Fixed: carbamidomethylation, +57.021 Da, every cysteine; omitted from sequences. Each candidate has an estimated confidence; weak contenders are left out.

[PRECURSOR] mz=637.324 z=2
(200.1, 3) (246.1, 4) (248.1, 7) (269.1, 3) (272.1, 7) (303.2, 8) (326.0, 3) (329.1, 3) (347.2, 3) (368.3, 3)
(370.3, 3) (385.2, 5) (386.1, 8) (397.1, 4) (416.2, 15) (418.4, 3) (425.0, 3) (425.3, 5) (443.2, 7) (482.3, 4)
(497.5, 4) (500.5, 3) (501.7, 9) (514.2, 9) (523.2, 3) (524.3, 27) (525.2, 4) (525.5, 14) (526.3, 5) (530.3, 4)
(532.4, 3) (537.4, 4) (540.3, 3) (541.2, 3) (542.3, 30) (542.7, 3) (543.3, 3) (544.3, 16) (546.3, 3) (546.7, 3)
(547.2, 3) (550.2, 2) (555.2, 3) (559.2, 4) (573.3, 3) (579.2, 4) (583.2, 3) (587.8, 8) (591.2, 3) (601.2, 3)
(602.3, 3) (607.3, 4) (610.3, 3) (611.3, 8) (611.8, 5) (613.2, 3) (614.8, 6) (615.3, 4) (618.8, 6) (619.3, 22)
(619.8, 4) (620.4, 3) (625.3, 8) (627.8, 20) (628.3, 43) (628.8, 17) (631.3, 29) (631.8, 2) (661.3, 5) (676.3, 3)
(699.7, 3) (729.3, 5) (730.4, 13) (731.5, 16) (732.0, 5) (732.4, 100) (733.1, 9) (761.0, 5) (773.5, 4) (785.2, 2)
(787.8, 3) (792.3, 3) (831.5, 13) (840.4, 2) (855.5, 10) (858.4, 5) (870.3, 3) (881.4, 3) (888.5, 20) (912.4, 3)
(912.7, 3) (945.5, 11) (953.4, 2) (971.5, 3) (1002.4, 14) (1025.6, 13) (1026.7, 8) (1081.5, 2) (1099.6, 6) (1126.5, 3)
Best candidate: VGDGGGVTSQLQR
Est. probability: 0.99
Mods: none
Backbone bonds with an ion: 9 of 12
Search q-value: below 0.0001
Source protein: Nucleoporin Nup133/Nup155-like C-terminal domain-containing protein (AB1Y20_014887, A0AB34JWT0)
Protein positions: 90-102
Protein's organism: Prymnesium parvum
Observed mass: 1272.633 Da
Residues the ladder does not order: V1-D3, Q12-R13
Ion assignments:
- b3+, 272.1
- y2+, 303.2
- b4+, 329.1
- b5-H2O+, 368.3
- b5+, 386.1
- y3+ or y7++, 416.2
- b6-H2O+, 425.3
- b6+, 443.2
- y10++, 501.7
- b7-H2O+, 524.3
- b7-H2O+ iso1, 525.2
- b7+, 542.3
- y4+, 544.3
- b8-H2O+, 625.3
- p-H2O++, 628.3
- y5+, 631.3
- b9+, 730.4
- y6+, 732.4
- y7+, 831.5
- b10-H2O+, 840.4
- b10+, 858.4
- y8+, 888.5
- y9+, 945.5
- b11-H2O+, 953.4
- b11+, 971.5
- y10+, 1002.4
- b12-H2O+, 1081.5

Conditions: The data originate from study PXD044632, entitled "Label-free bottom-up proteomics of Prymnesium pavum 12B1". The biological material was derived from Prymnesium parvum. Conditions of this sample: strain: 12B1; material: lyophilized cell pellet; extract: tryptic peptides (urea/SDS lysate). The digesting enzyme was trypsin. Spectra were acquired by CID fragmentation; the instrument was Orbitrap Fusion. The fragment scans are low resolution (about ±0.5 m/z).